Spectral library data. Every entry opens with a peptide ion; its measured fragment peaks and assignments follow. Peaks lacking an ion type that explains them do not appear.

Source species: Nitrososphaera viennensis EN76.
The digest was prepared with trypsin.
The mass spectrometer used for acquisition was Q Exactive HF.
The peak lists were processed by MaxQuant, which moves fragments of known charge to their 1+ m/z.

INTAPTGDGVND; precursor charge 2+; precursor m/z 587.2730
86.097 100 imm(L/I)
87.056 40 imm(N)
88.040 8 imm(D)
129.102 35 int(GV-CO)
134.045 20 y1+
157.097 10 int(GV)
171.113 7 int(PT-CO)
198.087 8 int(NT-H2O)
199.107 12 int(PT)
214.118 9 int(VN)
216.098 14 int(NT)
228.134 55 b2+
230.077 17 y2-H2O+
231.061 59 y2-NH3+
248.087 93 y2+
269.124 7 int(NTA-H2O)
287.134 8 int(NTA)
311.171 67 b3-H2O+
329.147 10 y3-H2O+
329.181 51 b3+
371.155 54 int(PTGD)
382.208 38 b4-H2O+
400.218 14 b4+
428.177 23 int(PTGDG)
527.245 33 int(PTGDGV)
576.227 9 y6+
756.311 9 y8-H2O+
757.299 24 y8-NH3+
774.325 47 y8+
809.378 16 b9-H2O+
827.387 12 b9+
Conf.: 99%

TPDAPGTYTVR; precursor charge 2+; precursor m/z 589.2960
136.076 14 imm(Y)
171.113 11 a2+
175.119 31 y1+
199.108 8 b2+
284.123 18 int(PDA)
296.124 5 b3-H2O+
314.135 21 b3+
357.177 6 a4+
367.161 5 b4-H2O+
385.171 14 b4+
696.368 9 y6+
775.409 3 y7-H2O+
793.420 100 y7+
864.451 21 y8+
979.483 20 y9+
1076.537 12 y10+
Conf.: 99%

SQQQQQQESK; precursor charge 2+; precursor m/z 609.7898
101.071 43 imm(Q)
129.103 22 y1-H2O+
130.087 9 y1-NH3+
147.113 22 y1+
188.103 8 a2+
198.088 9 b2-H2O+
199.072 18 b2-NH3+
216.098 100 b2+
216.135 7 y2-H2O+
234.145 43 y2+
257.125 31 int(QQ)
327.131 10 b3-NH3+
344.157 22 b3+
345.178 17 y3-H2O+
363.188 19 y3+
385.184 10 int(QQQ)
455.189 6 b4-NH3+
472.214 9 b4+
473.236 7 y4-H2O+
474.219 12 y4-NH3+
491.247 32 y4+
502.245 7 y8++
601.295 12 y5-H2O+
602.279 24 y5-NH3+
619.304 30 y5+
711.307 12 b6-NH3+
729.355 11 y6-H2O+
730.339 29 y6-NH3+
747.364 46 y6+
857.414 10 y7-H2O+
858.398 38 y7-NH3+
875.424 41 y7+
985.470 54 y8-H2O+
986.455 62 y8-NH3+
1003.482 65 y8+
1113.527 9 y9-H2O+
Conf.: 99%